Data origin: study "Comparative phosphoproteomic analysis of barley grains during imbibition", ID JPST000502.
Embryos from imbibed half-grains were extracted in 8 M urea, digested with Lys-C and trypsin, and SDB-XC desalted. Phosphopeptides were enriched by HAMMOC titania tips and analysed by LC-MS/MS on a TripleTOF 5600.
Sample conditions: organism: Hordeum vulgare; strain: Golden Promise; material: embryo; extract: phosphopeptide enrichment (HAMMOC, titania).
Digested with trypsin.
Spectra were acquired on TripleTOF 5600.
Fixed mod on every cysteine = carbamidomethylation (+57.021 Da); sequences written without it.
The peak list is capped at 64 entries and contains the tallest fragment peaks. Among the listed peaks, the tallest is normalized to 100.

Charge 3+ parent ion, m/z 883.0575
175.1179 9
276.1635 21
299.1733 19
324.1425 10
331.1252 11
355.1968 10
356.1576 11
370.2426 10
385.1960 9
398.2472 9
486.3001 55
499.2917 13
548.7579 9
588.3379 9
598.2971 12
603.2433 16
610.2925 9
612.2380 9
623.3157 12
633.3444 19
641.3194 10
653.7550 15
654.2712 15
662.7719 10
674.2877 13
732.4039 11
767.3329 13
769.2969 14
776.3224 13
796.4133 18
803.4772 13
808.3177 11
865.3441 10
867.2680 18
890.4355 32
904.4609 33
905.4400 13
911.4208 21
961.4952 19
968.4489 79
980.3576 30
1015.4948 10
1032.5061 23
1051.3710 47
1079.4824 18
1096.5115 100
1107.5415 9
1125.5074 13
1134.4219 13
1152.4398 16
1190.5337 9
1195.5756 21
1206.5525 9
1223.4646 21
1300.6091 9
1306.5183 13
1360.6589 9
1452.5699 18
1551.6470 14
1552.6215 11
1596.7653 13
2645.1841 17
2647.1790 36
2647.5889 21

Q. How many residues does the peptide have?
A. A total of 24 residues.

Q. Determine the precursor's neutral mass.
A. A neutral mass of 2646.151 Da follows from (m/z − 1.00728) × 3.

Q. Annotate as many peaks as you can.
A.
- 1096.5115: y9
- 968.4489: y8
- 486.3001: y4
- 980.3576: b9
- 1032.5061: y9-CH4SO
- 1195.5756: y10
- 1223.4646: b12
- 911.4208: y7
- 276.1635: y2
- 633.3444: y5
- 1452.5699: b14
- 796.4133: y6
- 867.2680: b8
- 1079.4824: y9-NH3
- 1152.4398: b11
- 1551.6470: b15
- 769.2969: b8-H3PO4
- 1125.5074: b12-H3PO4
- 1134.4219: b11-H2O
- 1306.5183: b13-H2O
- 1596.7653: y14
- 598.2971: y10 2+
- 331.1252: b4
- 732.4039: y6-CH4SO
- 175.1179: y1
- 548.7579: y9 2+

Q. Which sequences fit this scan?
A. AGDST[+79.9663]PEELATATQVQGDYM[+15.9949]PITR
Confidence: 0.95

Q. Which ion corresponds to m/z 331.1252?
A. The signal at m/z 331.1252 is annotated b4: the first 4 residues (AGDS), charge 1+.

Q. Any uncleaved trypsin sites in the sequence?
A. No.

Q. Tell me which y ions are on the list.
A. y1, y2, y4, y5, y6, y7, y8, y9, y10 and y14.